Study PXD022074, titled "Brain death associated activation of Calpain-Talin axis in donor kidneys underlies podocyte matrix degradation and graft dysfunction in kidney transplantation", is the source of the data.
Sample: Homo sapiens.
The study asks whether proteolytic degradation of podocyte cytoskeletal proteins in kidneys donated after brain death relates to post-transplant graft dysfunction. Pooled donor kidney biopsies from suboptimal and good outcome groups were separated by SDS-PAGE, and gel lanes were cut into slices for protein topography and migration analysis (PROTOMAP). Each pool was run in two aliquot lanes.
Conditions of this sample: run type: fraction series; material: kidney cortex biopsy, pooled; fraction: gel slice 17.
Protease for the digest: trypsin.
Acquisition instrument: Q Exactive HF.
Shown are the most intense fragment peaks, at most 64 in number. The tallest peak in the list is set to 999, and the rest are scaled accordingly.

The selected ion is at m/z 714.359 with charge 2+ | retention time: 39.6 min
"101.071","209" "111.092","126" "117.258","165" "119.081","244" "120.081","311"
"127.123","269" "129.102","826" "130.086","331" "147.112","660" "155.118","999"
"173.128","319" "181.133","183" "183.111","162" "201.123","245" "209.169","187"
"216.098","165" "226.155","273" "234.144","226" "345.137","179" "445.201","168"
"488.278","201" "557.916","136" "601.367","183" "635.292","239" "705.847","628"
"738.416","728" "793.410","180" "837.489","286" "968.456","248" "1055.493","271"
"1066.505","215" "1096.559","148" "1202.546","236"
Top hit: [+26.0157]-KAFSGYLGTDQSK
Reliability: more likely than not
Ions assigned: 101.071 (imm(Q)), 120.081 (imm(F)), 127.123 (a1), 129.102 (y1-H2O), 130.086 (y1-NH3), 147.112 (y1), 155.118 (b1), 226.155 (b2), 234.144 (y2), 345.137 (internal TDQ), 635.292 (y6), 705.847 (precursor-NH3(2+)), 793.410 (b7), 968.456 (y9), 1055.493 (y10), 1066.505 (b10), 1202.546 (y11)